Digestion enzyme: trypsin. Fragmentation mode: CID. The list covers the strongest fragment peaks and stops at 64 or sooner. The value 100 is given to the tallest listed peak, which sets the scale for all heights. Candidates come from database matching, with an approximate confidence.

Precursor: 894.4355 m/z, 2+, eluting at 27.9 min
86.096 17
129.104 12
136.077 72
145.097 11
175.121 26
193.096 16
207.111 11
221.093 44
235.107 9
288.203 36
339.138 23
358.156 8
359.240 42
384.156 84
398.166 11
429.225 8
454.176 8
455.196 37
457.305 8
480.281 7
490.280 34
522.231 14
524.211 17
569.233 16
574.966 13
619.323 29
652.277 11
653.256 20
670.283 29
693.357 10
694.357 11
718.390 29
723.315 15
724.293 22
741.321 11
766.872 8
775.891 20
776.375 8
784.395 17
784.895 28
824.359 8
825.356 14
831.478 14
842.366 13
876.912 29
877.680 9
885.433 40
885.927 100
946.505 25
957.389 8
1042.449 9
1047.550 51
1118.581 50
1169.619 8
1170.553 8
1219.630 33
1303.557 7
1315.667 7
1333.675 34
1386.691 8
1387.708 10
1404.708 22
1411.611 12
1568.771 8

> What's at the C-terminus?
Arginine, written R.

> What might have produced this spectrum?
GYYANTATDIVEMALR [99%]

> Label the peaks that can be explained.
p-NH3^2	885.927
b3	384.156
immonium Y	136.077
y9	1047.550
y10	1118.581
b2	221.093
y3	359.240
p-H2O^2	885.433
b4	455.196
y2	288.203
y12	1333.675
y4	490.280
y11	1219.630
b6	670.283
y6	718.390
y5	619.323
y14^2 M+1	784.895
y1	175.121
y8	946.505
y13	1404.708
b7-NH3	724.293
y14-NH3^2	775.891
b6-NH3	653.256
y14^2	784.395
immonium L/I	86.096
a2	193.096
b5	569.233
b7-H2O	723.315
b8-NH3	825.356
y7	831.478
b8	842.366
b13-H2O	1411.611
b7	741.321
y13-NH3^2	694.357
int YA-CO	207.111
b6-H2O	652.277
y13-NH3	1387.708
int YA	235.107
b8-H2O	824.359
b9	957.389
y13-H2O	1386.691
y12-H2O	1315.667

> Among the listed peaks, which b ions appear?
b2, b3, b4, b5, b6, b7, b8 and b9.

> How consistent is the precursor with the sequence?
The error is +0.3 ppm relative to the theoretical m/z of 894.4353.

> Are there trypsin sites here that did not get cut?
None.